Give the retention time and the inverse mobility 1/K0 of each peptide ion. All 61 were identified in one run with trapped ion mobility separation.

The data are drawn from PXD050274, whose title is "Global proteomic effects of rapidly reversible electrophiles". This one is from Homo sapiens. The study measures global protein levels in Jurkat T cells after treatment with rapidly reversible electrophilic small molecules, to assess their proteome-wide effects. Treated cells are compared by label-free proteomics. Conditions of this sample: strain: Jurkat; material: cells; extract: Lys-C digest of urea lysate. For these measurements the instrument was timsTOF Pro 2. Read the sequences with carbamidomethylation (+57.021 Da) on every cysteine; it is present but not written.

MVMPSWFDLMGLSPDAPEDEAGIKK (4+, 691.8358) RT 49.8 min; 1/K0 = 0.954
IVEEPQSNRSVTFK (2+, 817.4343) RT 22.0 min; 1/K0 = 1.059
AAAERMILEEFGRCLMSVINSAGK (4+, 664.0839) RT 52.1 min; 1/K0 = 0.884
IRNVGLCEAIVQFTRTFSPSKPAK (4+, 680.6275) RT 41.4 min; 1/K0 = 0.920
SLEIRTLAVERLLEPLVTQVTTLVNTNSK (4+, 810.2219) RT 55.2 min; 1/K0 = 1.054
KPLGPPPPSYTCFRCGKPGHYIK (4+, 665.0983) RT 23.9 min; 1/K0 = 0.946
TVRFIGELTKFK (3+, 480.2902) RT 31.0 min; 1/K0 = 0.771
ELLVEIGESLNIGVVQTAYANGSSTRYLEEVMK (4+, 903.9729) RT 45.4 min; 1/K0 = 1.107
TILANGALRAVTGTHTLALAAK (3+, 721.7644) RT 34.2 min; 1/K0 = 1.007
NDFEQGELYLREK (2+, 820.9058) RT 28.8 min; 1/K0 = 1.078
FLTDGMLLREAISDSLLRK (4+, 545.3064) RT 44.0 min; 1/K0 = 0.840
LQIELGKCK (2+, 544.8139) RT 24.2 min; 1/K0 = 0.915
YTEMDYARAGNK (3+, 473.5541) RT 19.6 min; 1/K0 = 0.778
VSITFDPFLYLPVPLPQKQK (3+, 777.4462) RT 51.7 min; 1/K0 = 0.929
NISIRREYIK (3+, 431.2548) RT 20.7 min; 1/K0 = 0.744
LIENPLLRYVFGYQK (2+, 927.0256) RT 46.5 min; 1/K0 = 1.156
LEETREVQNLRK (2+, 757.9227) RT 18.3 min; 1/K0 = 1.009
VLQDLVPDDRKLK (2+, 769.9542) RT 26.5 min; 1/K0 = 1.087
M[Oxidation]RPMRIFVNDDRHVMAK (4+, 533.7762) RT 20.5 min; 1/K0 = 0.850
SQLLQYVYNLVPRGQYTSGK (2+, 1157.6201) RT 44.0 min; 1/K0 = 1.270
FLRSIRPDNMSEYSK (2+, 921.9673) RT 24.9 min; 1/K0 = 1.114
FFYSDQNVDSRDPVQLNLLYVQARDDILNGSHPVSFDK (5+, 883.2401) RT 44.2 min; 1/K0 = 1.092
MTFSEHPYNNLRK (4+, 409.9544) RT 22.5 min; 1/K0 = 0.727
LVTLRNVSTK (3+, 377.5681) RT 21.7 min; 1/K0 = 0.714
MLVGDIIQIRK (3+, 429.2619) RT 34.2 min; 1/K0 = 0.729
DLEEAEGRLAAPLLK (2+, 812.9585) RT 35.7 min; 1/K0 = 1.097
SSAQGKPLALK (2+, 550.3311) RT 17.6 min; 1/K0 = 0.894
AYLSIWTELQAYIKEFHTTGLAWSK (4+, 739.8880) RT 54.4 min; 1/K0 = 0.920
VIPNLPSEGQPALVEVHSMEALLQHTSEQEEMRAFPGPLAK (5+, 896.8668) RT 46.8 min; 1/K0 = 1.099
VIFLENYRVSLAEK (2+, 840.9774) RT 36.2 min; 1/K0 = 1.109
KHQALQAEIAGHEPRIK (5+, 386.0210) RT 21.0 min; 1/K0 = 0.733
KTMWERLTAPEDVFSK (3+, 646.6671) RT 35.1 min; 1/K0 = 0.851
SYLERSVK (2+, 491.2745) RT 17.4 min; 1/K0 = 0.841
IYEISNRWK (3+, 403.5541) RT 25.8 min; 1/K0 = 0.728
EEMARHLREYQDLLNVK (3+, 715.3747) RT 30.6 min; 1/K0 = 0.948
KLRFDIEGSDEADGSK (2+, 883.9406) RT 24.5 min; 1/K0 = 1.053
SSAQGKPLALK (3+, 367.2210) RT 17.7 min; 1/K0 = 0.769
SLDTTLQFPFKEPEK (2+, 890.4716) RT 36.3 min; 1/K0 = 1.133
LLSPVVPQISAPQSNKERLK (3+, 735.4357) RT 29.9 min; 1/K0 = 0.971
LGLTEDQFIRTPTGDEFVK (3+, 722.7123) RT 36.5 min; 1/K0 = 0.922
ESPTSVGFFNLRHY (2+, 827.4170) RT 35.6 min; 1/K0 = 1.107
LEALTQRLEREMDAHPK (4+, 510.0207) RT 28.0 min; 1/K0 = 0.743
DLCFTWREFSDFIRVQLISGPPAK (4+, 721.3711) RT 52.9 min; 1/K0 = 0.871
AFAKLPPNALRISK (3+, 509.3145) RT 27.4 min; 1/K0 = 0.870
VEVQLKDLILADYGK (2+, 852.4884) RT 39.6 min; 1/K0 = 1.118
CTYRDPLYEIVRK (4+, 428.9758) RT 29.4 min; 1/K0 = 0.729
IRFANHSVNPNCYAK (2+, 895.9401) RT 22.6 min; 1/K0 = 1.112
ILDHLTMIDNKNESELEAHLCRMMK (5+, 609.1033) RT 36.5 min; 1/K0 = 0.852
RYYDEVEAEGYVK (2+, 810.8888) RT 25.7 min; 1/K0 = 1.031
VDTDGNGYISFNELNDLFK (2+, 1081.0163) RT 48.1 min; 1/K0 = 1.199
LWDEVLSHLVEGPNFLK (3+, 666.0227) RT 49.1 min; 1/K0 = 0.858
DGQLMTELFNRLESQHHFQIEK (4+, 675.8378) RT 41.2 min; 1/K0 = 0.901
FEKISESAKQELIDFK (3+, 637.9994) RT 34.2 min; 1/K0 = 0.898
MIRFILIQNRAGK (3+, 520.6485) RT 30.9 min; 1/K0 = 0.825
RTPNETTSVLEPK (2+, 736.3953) RT 20.7 min; 1/K0 = 1.024
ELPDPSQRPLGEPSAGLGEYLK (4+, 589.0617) RT 34.2 min; 1/K0 = 0.869
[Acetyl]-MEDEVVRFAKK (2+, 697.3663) RT 30.9 min; 1/K0 = 1.003
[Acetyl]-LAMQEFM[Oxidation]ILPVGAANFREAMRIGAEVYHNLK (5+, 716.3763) RT 47.0 min; 1/K0 = 0.950
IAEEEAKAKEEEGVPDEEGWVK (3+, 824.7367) RT 25.8 min; 1/K0 = 0.993
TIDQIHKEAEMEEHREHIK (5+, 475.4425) RT 21.3 min; 1/K0 = 0.782
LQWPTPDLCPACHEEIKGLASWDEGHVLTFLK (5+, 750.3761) RT 44.5 min; 1/K0 = 1.005